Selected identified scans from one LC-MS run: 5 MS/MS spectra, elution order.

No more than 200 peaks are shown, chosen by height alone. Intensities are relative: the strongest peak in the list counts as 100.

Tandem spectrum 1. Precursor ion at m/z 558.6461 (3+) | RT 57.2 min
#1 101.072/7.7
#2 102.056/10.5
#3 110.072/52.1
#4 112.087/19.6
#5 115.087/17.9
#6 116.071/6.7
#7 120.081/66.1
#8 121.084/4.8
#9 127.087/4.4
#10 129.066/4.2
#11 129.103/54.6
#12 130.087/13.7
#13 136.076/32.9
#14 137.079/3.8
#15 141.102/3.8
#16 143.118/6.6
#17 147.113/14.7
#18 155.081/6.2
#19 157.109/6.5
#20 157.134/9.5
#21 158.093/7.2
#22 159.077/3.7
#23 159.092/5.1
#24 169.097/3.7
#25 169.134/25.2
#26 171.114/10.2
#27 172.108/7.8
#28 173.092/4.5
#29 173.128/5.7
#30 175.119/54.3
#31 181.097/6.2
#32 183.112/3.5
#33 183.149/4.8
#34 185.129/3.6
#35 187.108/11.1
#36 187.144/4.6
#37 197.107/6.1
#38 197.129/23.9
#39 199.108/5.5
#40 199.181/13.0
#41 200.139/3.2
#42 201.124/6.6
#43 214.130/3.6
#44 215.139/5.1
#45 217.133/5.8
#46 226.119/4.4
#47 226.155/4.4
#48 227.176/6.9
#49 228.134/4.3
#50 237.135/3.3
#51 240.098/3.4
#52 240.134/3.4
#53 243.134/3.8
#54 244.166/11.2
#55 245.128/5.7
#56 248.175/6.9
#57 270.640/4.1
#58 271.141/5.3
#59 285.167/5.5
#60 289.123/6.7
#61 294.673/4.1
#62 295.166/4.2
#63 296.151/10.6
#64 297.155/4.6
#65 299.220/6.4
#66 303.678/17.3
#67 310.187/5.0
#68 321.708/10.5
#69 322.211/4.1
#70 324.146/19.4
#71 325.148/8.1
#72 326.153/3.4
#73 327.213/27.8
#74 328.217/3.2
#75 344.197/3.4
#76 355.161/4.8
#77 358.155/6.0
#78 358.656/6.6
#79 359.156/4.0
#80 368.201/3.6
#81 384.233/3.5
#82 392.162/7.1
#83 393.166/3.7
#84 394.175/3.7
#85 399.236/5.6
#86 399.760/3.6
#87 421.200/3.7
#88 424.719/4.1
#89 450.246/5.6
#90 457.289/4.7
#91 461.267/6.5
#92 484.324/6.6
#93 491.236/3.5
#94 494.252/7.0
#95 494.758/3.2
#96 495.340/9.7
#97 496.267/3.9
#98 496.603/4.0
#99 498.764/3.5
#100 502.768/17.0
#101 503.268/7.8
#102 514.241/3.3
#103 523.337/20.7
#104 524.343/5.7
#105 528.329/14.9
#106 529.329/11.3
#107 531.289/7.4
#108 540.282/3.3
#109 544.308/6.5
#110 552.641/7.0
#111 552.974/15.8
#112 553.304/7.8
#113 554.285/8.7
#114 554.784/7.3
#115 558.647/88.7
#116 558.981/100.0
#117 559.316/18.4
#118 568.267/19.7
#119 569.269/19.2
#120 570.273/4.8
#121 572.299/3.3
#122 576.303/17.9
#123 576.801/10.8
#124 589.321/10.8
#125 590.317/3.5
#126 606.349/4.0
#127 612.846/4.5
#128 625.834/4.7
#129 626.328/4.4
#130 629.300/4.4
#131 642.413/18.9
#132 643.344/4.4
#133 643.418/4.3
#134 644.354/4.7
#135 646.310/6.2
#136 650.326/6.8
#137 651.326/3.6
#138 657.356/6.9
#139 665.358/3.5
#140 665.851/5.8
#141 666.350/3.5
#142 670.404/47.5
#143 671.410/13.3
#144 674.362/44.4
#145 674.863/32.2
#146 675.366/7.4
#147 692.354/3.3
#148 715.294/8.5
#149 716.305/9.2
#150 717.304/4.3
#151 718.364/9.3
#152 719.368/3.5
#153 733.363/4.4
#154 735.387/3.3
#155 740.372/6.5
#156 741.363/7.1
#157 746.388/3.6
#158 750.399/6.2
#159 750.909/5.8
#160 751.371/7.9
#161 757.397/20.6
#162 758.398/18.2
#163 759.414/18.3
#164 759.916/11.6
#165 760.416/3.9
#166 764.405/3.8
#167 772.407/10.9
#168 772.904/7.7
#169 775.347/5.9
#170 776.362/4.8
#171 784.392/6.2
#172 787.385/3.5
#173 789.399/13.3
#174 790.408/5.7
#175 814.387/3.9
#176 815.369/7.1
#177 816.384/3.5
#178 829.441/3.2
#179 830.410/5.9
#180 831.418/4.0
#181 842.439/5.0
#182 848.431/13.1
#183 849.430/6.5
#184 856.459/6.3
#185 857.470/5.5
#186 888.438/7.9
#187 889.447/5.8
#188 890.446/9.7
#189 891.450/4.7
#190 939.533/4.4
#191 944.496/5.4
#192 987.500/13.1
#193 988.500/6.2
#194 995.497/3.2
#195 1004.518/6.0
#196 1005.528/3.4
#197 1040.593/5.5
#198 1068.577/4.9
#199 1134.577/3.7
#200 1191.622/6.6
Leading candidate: LGRPVFPTAEQFRR, fairly confident, 90%
Modifications: none; Calculated monoisotopic mass: 1672.9162 Da; Precursor error: +0.2 ppm; Species: Homo sapiens
Marked peaks: y1 = 175.119 | y4 = 606.349 | y4^2 = 303.678 | y5 = 735.387 | y5^2 = 368.201 | y8 = 1004.518 | y8^2 = 502.768 | y9^2 = 576.303 | y10^2 = 625.834 | y11^2 = 674.362 | b2 = 171.114 | b3 = 327.213 | b5 = 523.337 | b6 = 670.404 | b7^2 = 384.233 | b9 = 939.533 | b10 = 1068.577 | y1-H2O = 157.109 | y1-NH3 = 158.093 | y3-NH3 = 461.267 | y4-NH3 = 589.321 | y4-NH3^2 = 295.166 | y5-NH3 = 718.364 | y6-NH3 = 789.399 | y7-NH3 = 890.446 | y8-NH3 = 987.500 | y8-NH3^2 = 494.252 | y9-NH3 = 1134.577 | y11-H2O^2 = 665.358 | y11-NH3^2 = 665.851 | y13-NH3^2 = 772.407 | b3-NH3 = 310.187 | b11-NH3^2 = 590.317 | a2 = 143.118 | a3 = 299.220 | a5 = 495.340 | a6 = 642.413 | a10 = 1040.593 | p-H2O^3 = 552.641 | p-NH3^3 = 552.974 | p^3 = 558.647 | int PVF = 344.197 | imm(Q) = 101.072 | imm(E) = 102.056 | imm(R-NH3) = 112.087 | imm(F) = 120.081 | imm(F) iso1 = 121.084 | b3 iso1 = 328.217 | y8-NH3^2 iso1 = 494.758 | y8^2 iso1 = 503.268 | b5 iso1 = 524.343 | p-NH3^3 iso1 = 553.304 | p^3 iso1 = 558.981 | p^3 iso2 = 559.316 | y9^2 iso1 = 576.801 | a6 iso1 = 643.418 | y11-NH3^2 iso1 = 666.350 | b6 iso1 = 671.410 | y11^2 iso1 = 674.863 | y11^2 iso2 = 675.366 | y5-NH3 iso1 = 719.368 | y13-NH3^2 iso1 = 772.904 | y6-NH3 iso1 = 790.408 | y7-NH3 iso1 = 891.450 | y8-NH3 iso1 = 988.500 | y8 iso1 = 1005.528

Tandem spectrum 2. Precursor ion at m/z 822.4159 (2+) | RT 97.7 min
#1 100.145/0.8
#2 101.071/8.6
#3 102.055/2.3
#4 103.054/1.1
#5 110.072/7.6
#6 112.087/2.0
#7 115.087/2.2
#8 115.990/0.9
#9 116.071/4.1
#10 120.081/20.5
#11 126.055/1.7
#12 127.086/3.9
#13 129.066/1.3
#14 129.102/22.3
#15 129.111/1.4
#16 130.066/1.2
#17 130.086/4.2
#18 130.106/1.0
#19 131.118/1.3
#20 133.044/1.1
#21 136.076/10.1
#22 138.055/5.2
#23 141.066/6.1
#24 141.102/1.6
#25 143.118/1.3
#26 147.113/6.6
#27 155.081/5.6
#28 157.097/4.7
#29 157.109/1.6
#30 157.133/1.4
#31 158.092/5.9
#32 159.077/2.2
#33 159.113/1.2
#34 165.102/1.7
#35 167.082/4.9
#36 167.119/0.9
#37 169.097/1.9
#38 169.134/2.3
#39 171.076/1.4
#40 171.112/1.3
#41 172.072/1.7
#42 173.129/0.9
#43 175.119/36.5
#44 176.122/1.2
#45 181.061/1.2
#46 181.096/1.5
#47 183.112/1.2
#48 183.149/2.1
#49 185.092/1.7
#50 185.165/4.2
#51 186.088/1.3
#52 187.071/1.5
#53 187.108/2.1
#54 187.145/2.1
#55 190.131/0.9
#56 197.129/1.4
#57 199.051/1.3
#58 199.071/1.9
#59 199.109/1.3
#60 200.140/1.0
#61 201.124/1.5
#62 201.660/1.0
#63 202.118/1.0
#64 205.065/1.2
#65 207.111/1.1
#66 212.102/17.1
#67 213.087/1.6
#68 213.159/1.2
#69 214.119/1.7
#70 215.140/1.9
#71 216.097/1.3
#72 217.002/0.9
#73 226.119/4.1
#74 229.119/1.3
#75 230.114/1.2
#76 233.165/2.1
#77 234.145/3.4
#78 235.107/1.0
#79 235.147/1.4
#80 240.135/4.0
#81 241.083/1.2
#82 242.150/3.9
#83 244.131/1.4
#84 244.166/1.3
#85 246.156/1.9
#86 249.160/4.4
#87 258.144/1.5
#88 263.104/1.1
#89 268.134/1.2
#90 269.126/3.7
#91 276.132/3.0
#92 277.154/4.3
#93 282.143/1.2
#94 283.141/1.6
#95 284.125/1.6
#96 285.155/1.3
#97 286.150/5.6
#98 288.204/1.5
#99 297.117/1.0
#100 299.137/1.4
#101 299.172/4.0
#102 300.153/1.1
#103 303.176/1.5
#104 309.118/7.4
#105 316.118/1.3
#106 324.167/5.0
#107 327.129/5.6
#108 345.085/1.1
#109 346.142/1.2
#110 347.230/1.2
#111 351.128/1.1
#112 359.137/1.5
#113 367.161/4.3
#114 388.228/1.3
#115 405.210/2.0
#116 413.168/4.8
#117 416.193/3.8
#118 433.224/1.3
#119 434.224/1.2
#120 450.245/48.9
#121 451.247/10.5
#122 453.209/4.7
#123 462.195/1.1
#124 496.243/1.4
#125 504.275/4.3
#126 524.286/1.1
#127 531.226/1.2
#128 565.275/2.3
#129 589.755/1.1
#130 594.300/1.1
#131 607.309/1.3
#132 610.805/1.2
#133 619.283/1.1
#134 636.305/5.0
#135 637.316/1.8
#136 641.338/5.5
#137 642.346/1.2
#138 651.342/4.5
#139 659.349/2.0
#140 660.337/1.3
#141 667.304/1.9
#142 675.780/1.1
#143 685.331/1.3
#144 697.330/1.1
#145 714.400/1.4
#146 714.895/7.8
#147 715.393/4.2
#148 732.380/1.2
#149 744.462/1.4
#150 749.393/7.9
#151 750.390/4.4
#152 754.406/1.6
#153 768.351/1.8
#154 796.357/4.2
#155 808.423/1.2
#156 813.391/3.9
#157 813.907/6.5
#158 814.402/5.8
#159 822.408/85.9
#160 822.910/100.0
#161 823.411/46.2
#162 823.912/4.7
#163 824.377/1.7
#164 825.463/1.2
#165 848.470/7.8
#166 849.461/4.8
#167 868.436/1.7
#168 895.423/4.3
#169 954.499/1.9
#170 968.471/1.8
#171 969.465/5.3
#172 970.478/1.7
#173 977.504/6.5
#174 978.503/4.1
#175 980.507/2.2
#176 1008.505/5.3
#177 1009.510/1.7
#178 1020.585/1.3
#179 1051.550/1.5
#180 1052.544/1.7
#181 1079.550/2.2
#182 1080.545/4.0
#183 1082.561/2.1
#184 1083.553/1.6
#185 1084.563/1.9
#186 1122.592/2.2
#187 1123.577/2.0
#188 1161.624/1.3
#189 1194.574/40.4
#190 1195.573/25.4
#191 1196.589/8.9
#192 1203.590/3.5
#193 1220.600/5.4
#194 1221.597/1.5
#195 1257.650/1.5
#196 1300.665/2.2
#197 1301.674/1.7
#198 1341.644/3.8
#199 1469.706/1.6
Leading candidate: [-17.0265]-QSQPSREVLADFQR, fairly confident, 90%
Modifications: cyclisation to pyroglutamate on the N-terminus; Calculated monoisotopic mass: 1642.8063 Da; Precursor error: +6.6 ppm; Species: Homo sapiens
Marked peaks: y1 = 175.119 | y2 = 303.176 | y3 = 450.245 | y4 = 565.275 | y5 = 636.305 | y6 = 749.393 | y7 = 848.470 | y8 = 977.504 | y11^2 = 659.349 | b2 = 199.071 | b3 = 327.129 | b6 = 667.304 | b7 = 796.357 | b8 = 895.423 | b9 = 1008.505 | b10 = 1079.550 | b11 = 1194.574 | b12 = 1341.644 | b13 = 1469.706 | y1-H2O = 157.109 | y1-NH3 = 158.092 | y2-NH3 = 286.150 | y3-NH3 = 433.224 | y5-NH3 = 619.283 | y10-NH3 = 1203.590 | y11-NH3 = 1300.665 | b2-H2O = 181.061 | b3-H2O = 309.118 | b9-NH3^2 = 496.243 | a2 = 171.076 | a3 = 299.137 | a10 = 1051.550 | p-H2O^2 = 813.391 | p-NH3^2 = 813.907 | p^2 = 822.408 | int PS-CO = 157.097 | int AD-CO = 159.077 | int PS-H2O = 167.082 | int PS = 185.092 | int VL-CO = 185.165 | int AD = 187.071 | int EV-CO = 201.124 | int VL = 213.159 | int SQ = 216.097 | int QP = 226.119 | int EV = 229.119 | int DF-CO = 235.107 | int DF = 263.104 | int FQ = 276.132 | int LAD = 300.153 | int ADFQ = 462.195 | imm(Q) = 101.071 | imm(E) = 102.055 | imm(R-NH3) = 112.087 | imm(F) = 120.081 | y1 iso1 = 176.122 | y3 iso1 = 451.247 | y6 iso1 = 750.390 | p-NH3^2 iso1 = 814.402 | p^2 iso1 = 822.910 | p^2 iso2 = 823.411 | p^2 iso3 = 823.912 | y8 iso1 = 978.503 | b9 iso1 = 1009.510 | a10 iso1 = 1052.544 | b11 iso1 = 1195.573 | y11-NH3 iso1 = 1301.674

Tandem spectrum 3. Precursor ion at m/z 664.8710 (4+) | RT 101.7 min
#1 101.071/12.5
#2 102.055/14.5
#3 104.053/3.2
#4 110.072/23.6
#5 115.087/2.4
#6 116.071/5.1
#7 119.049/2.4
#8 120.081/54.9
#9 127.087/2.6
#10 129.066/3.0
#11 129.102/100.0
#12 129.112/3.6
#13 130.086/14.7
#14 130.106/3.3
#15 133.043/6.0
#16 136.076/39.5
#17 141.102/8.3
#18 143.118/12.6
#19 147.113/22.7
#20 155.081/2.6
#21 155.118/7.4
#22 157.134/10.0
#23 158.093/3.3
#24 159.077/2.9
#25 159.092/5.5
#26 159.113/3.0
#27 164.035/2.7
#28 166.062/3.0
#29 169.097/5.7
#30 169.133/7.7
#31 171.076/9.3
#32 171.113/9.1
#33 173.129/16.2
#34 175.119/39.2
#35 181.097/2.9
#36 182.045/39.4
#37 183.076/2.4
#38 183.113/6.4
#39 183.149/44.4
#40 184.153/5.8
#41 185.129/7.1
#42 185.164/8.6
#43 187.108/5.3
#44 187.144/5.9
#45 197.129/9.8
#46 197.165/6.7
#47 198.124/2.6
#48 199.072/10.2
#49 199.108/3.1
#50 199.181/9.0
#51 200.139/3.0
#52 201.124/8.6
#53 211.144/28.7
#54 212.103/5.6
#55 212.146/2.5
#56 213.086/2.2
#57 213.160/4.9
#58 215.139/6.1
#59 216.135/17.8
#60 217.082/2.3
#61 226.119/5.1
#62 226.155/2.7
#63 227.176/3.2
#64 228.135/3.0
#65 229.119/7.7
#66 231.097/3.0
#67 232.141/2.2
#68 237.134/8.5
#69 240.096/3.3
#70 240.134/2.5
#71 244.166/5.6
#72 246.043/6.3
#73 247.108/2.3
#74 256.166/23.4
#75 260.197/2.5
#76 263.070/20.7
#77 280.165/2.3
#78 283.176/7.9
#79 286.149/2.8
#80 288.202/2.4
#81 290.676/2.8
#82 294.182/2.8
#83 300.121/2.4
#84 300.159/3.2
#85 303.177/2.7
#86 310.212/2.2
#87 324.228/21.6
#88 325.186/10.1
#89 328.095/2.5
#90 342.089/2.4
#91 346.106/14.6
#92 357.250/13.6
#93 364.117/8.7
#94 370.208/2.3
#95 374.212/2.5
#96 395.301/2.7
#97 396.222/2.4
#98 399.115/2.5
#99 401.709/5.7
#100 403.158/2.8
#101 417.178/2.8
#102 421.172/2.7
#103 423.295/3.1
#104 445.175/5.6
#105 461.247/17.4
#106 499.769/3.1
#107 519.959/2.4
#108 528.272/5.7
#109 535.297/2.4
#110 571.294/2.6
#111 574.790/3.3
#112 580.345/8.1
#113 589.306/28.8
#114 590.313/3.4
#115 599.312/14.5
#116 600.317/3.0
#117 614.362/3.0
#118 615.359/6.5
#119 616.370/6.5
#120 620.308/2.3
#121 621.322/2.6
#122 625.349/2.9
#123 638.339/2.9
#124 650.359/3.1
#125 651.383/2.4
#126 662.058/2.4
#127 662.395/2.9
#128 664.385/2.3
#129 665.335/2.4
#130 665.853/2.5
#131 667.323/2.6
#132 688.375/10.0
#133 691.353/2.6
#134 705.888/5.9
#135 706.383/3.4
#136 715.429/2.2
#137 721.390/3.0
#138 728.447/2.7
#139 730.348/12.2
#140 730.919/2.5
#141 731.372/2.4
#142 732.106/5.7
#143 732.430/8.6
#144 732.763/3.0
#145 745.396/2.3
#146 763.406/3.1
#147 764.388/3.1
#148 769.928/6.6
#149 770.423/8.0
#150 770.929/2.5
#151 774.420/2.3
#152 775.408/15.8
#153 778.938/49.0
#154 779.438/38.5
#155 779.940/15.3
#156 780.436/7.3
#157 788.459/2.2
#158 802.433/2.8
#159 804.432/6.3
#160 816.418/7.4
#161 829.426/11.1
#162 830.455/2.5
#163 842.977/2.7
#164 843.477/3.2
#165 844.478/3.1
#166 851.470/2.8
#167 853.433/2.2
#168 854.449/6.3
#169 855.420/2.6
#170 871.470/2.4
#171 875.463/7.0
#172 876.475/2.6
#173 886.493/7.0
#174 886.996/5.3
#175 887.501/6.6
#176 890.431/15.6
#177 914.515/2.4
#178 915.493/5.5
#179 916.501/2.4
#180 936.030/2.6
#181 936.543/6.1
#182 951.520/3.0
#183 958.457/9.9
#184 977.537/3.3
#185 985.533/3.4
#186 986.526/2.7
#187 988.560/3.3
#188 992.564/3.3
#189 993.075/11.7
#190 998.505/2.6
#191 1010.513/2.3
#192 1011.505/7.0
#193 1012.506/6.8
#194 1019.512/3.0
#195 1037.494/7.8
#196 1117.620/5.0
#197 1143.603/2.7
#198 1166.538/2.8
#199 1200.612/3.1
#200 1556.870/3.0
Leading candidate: DM[+15.9949]TVPILVSKPPVFTGKDKTEPIK, fairly confident, 90%
Modifications: oxidation on M2; Calculated monoisotopic mass: 2655.4557 Da; Precursor error: -0.3 ppm; Species: Homo sapiens
Marked peaks: y1 = 147.113 | y2 = 260.197 | y3 = 357.250 | y6 = 715.429 | y7 = 830.455 | y14 = 1556.870 | y14^2 = 778.938 | y17^2 = 936.030 | y18^3 = 662.058 | y20^3 = 732.106 | b2 = 263.070 | b3 = 364.117 | y1-H2O = 129.102 | y1-NH3 = 130.086 | y14-H2O^2 = 769.928 | y14-NH3^2 = 770.423 | b2-CH4SO = 199.072 | b3-CH4SO = 300.121 | b3-H2O = 346.106 | b4-H2O = 445.175 | int PPV = 294.182 | int VPI = 310.212 | int PIL = 324.228 | int VPIL = 423.295 | imm(E) = 102.055 | imm(M) = 104.053 | imm(F) = 120.081 | y1-H2O iso1 = 130.106 | y18^3 iso1 = 662.395 | y14-NH3^2 iso1 = 770.929 | y14^2 iso1 = 779.438 | y14^2 iso2 = 779.940 | y14^2 iso3 = 780.436

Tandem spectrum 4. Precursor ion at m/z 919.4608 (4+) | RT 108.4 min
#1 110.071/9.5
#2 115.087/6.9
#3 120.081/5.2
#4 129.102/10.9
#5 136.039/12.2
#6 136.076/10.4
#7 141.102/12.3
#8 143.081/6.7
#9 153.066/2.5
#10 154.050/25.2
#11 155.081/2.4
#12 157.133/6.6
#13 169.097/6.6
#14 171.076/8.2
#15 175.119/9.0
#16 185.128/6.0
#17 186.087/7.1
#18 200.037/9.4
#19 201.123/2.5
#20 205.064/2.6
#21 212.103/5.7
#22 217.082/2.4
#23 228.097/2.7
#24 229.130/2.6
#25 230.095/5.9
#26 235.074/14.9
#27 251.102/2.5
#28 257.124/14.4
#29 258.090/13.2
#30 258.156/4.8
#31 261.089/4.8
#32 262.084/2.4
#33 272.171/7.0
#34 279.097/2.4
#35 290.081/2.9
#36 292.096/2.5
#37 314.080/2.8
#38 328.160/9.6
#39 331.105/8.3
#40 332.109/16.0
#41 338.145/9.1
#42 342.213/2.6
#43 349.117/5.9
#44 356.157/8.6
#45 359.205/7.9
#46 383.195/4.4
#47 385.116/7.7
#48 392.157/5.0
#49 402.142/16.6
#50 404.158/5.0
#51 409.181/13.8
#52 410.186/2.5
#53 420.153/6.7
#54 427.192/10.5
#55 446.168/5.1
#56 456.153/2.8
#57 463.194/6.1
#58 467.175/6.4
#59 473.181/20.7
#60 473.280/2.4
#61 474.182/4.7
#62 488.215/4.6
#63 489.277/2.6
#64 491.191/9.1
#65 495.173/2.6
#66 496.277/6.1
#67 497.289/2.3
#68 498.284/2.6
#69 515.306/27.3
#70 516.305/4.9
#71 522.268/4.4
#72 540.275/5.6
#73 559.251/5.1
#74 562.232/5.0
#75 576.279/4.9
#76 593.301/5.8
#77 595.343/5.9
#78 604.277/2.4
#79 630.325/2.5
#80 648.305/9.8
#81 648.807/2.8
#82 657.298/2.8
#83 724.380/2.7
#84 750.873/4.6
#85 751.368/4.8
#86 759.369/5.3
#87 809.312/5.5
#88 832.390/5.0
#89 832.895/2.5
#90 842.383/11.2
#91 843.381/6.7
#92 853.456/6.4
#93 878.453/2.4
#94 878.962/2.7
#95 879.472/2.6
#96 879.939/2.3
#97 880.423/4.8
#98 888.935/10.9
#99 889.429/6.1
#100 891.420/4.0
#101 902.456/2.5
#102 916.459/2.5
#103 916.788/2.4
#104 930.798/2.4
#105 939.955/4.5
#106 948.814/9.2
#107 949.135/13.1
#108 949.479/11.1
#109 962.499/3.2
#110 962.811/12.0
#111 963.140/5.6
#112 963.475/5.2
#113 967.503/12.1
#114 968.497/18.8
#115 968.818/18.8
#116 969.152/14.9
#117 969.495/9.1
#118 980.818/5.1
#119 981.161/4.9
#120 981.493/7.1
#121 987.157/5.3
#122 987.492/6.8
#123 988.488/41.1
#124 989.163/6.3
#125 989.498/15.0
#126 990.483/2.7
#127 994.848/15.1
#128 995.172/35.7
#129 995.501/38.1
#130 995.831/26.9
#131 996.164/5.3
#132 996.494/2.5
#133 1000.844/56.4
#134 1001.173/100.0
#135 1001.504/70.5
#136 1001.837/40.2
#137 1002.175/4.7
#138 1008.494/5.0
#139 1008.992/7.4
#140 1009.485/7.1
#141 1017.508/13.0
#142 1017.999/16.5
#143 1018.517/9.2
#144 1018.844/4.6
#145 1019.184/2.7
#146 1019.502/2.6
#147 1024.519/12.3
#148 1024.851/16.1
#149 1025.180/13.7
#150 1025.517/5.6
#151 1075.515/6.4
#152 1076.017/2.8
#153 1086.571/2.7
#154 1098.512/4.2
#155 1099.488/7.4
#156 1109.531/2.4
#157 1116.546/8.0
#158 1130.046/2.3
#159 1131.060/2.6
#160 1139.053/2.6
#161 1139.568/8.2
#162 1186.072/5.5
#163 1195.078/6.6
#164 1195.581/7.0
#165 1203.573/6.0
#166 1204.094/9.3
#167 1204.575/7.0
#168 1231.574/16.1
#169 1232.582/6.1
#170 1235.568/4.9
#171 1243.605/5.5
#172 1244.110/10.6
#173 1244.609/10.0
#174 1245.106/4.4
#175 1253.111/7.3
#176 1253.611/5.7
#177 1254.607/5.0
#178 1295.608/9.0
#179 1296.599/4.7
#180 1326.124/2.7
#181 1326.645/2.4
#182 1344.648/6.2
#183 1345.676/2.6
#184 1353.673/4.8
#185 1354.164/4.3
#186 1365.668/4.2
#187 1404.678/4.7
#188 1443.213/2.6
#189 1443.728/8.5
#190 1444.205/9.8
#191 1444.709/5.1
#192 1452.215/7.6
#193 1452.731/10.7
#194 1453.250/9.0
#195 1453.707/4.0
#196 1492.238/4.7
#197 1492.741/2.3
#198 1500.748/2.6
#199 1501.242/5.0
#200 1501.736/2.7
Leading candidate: SM[+15.9949]GGAAIAPPTSLVEKDKELPRDFPYEEDSRPR, confident, 99%
Modifications: oxidation on M2; Calculated monoisotopic mass: 3673.8046 Da; Precursor error: +2.6 ppm; Species: Homo sapiens
Marked peaks: y1 = 175.119 | y2 = 272.171 | y4 = 515.306 | y4^2 = 258.156 | y5 = 630.325 | y6 = 759.369 | y10 = 1295.608 | y10^2 = 648.305 | y13^2 = 832.390 | y14^2 = 888.935 | y16^2 = 1017.508 | y18^2 = 1139.053 | y19^2 = 1203.573 | y20^2 = 1253.111 | y22^3 = 902.456 | y24^2 = 1452.215 | y24^3 = 968.497 | y25^2 = 1500.748 | y25^3 = 1000.844 | y26^3 = 1024.519 | b2 = 235.074 | b3 = 292.096 | b4 = 349.117 | b5 = 420.153 | b6 = 491.191 | b7 = 604.277 | y4-H2O = 497.289 | y4-NH3 = 498.284 | y14-H2O^2 = 879.939 | y14-NH3^2 = 880.423 | y16-H2O^2 = 1008.494 | y16-NH3^2 = 1008.992 | y18-H2O^2 = 1130.046 | y19-NH3^2 = 1195.078 | y20-H2O^2 = 1244.110 | y22-NH3^2 = 1344.648 | y24-H2O^2 = 1443.213 | y24-NH3^2 = 1443.728 | y25-NH3^2 = 1492.238 | b2-CH4SO = 171.076 | b3-CH4SO = 228.097 | b4-H2O = 331.105 | b5-CH4SO = 356.157 | b5-H2O = 402.142 | b6-CH4SO = 427.192 | b6-H2O = 473.181 | b7-CH4SO = 540.275 | b8-H2O = 657.298 | a5 = 392.157 | a6 = 463.194 | a7 = 576.279 | int GGA = 186.087 | int GGAA = 257.124 | int M[+15.9949]GG = 262.084 | int EDS = 332.109 | int PPTSL = 496.277 | int PPTSLV = 595.343 | imm(F) = 120.081 | imm(Y) = 136.076 | b6-H2O iso1 = 474.182 | y4 iso1 = 516.305 | y10^2 iso1 = 648.807 | y13^2 iso1 = 832.895 | y14^2 iso1 = 889.429 | y25^3 iso1 = 1001.173 | y25^3 iso2 = 1001.504 | y25^3 iso3 = 1001.837 | y16-NH3^2 iso1 = 1009.485 | y26^3 iso1 = 1024.851 | y26^3 iso2 = 1025.180 | y26^3 iso3 = 1025.517 | y19-NH3^2 iso1 = 1195.581 | y20-H2O^2 iso1 = 1244.609 | y20-H2O^2 iso2 = 1245.106 | y20^2 iso1 = 1253.611 | y25-NH3^2 iso1 = 1492.741 | y25^2 iso1 = 1501.242 | y25^2 iso2 = 1501.736

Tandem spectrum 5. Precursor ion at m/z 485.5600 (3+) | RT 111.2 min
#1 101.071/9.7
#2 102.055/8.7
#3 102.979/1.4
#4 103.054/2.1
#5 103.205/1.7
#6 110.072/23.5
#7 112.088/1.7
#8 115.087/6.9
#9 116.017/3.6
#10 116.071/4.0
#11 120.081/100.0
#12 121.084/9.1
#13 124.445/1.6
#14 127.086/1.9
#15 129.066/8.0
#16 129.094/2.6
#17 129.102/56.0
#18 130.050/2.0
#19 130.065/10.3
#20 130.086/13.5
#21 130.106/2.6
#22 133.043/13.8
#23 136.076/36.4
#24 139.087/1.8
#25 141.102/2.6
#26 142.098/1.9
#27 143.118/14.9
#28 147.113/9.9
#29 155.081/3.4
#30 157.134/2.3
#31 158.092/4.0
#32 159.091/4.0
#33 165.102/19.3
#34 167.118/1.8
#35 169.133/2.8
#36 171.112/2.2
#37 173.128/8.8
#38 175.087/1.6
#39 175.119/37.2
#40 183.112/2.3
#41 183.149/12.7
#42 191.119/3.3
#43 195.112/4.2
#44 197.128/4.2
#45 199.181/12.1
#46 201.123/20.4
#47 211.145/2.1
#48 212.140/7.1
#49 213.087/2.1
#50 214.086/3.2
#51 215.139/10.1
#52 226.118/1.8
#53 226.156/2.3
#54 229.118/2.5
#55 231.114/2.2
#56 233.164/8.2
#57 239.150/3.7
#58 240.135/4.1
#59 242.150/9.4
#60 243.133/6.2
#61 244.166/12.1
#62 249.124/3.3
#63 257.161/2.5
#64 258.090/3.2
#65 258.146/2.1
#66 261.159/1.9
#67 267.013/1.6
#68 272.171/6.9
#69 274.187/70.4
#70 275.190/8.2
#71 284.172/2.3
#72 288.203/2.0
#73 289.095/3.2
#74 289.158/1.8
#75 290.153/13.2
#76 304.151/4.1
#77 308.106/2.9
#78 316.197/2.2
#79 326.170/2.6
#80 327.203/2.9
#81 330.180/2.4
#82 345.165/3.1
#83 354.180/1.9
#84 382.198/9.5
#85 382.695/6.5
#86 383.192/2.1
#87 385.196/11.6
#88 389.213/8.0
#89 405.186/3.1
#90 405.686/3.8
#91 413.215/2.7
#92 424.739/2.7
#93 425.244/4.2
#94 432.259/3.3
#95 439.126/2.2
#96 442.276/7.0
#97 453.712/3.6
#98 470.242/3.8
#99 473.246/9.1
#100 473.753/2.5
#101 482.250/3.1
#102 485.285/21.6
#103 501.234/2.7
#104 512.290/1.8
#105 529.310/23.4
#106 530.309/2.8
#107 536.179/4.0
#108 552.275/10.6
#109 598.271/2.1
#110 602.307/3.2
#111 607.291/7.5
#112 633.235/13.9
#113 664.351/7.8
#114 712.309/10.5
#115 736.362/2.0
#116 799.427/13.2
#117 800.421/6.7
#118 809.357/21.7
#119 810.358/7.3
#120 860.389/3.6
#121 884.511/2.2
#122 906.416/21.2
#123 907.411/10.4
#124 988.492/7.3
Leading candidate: GAIFC[+57.0215]PPC[+57.0215]YDVR, fairly confident, 90%
Modifications: carbamidomethylation on C5 and carbamidomethylation on C8; Calculated monoisotopic mass: 1453.6482 Da; Precursor error: +6.8 ppm; Species: Homo sapiens
Marked peaks: y1 = 175.119 | y2 = 274.187 | y3^2 = 195.112 | y4 = 552.275 | y5 = 712.309 | y6 = 809.357 | y6^2 = 405.186 | y7 = 906.416 | y7^2 = 453.712 | b2 = 129.066 | b3 = 242.150 | b4 = 389.213 | y1-NH3 = 158.092 | y2-NH3 = 257.161 | a2 = 101.071 | int C[+57.0215]YD = 439.126 | int PC[+57.0215]YD = 536.179 | int PPC[+57.0215]YD = 633.235 | imm(R-NH3) = 112.088 | imm(F) = 120.081 | imm(C(cam)) = 133.043 | imm(Y) = 136.076 | imm(F) iso1 = 121.084 | y2 iso1 = 275.190 | y6 iso1 = 810.358

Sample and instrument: Sample: Homo sapiens. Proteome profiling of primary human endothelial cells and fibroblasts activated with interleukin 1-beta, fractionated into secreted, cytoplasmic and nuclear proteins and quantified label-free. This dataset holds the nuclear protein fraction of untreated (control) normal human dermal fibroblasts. Sample details: material: primary fibroblasts; treatment: untreated control; extract: nuclear protein fraction; method: LC-MS/MS Q Exactive, data-dependent, label-free. The digesting enzyme was trypsin. Fragmentation | HCD.